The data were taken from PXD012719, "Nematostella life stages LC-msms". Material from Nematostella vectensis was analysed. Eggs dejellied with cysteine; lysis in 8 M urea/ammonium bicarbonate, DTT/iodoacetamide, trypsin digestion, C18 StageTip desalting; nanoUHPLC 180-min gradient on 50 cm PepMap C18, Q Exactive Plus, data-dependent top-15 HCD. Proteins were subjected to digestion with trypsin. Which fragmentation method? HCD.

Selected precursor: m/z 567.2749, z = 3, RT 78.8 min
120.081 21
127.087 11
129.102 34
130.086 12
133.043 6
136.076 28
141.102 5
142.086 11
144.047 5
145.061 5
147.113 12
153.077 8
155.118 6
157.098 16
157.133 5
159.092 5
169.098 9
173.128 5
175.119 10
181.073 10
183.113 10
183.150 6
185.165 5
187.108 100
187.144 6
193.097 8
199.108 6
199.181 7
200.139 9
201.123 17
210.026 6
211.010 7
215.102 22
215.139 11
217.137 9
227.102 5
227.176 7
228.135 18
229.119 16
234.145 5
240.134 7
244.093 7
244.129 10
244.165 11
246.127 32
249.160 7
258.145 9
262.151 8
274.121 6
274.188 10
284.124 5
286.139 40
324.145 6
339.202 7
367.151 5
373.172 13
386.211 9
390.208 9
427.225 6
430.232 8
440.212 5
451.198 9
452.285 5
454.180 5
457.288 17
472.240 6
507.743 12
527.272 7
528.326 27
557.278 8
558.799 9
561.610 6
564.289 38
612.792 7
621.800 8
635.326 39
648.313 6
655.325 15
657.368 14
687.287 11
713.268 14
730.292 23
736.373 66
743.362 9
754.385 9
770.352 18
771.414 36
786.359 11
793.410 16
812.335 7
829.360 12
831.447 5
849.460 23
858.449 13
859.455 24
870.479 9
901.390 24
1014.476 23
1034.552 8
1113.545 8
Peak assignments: 175.119 (y1 +R), 262.151 (y2 +S), 390.208 (y3 +Q), 527.272 (y4 +H), 655.325 (y5 +Q), 770.352 (y6 +D), 901.390 (y7 +M), 451.198 (y7++), 1014.476 (y8 +L), 507.743 (y8++), 1113.545 (y9 +V), 557.278 (y9++), 621.800 (y10++ +E), 743.362 (y13++ +SGV), 215.102 (b2 +DV), 612.792 (y10-H2O++), 284.124 (b3-H2O), 440.212 (b5-H2O), 187.108 (a2), 244.129 (internal VSG), 373.172 (internal SGVE)
Top candidate: DVSGVEVLMDQHQSR
Reliability: 99%
Explained intensity: 25%
Backbone bonds with an ion: 11 of 14
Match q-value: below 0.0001
Protein: Spectrin beta chain (NEMVEDRAFT_v1g165235, A7S1C0)
Residues: 1922-1936
Organism: Nematostella vectensis
Neutral mass: 1698.803 Da
Probable second peptide in the scan: GDILTAGANFR [z=2] - 286.139 (b3), 564.289 (y5), 635.326 (y6), 736.373 (y7), 849.460 (y8)